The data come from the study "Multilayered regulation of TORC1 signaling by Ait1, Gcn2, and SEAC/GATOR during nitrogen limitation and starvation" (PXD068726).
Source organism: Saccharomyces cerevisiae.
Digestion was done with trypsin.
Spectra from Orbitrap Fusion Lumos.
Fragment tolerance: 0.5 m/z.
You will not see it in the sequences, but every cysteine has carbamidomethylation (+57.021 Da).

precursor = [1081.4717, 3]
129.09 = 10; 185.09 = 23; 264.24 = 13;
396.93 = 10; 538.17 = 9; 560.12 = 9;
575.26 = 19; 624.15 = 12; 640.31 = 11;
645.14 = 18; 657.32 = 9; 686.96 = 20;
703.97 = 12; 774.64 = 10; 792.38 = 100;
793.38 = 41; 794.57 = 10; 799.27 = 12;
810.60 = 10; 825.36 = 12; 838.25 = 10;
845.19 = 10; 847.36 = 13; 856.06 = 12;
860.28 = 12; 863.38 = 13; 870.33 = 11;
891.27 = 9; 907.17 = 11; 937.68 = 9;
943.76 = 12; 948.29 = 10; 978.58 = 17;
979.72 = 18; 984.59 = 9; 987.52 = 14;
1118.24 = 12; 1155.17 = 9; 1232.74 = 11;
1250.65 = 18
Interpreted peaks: 792.38 y(8) | 396.93 y(8)++ | 891.27 y(9) +V | 978.58 y(10) +S | 1250.65 y(13) +GTN | 799.27 y(16)++ +TNM | 863.38 y(17)++ +Q | 560.12 b(5) | 575.26 b(6)-H3PO4 | 825.36 b(16)-H3PO4++ | 948.29 b(18)-H3PO4++ | 870.33 a(8) | 793.38 y(8) iso1
Best hit: TGS[+79.9663]PHLPQGTM[+15.9949]DAEQTNMGTNSVPTSSASSR
Conf.: 0.70
Lower-ranked matches: T[+79.9663]GSPHLPQGTM[+15.9949]DAEQTNMGTNSVPTSSASSR (prob. 0.15)
Taxon: Saccharomyces cerevisiae
Precursor neutral mass: 3241.393 Da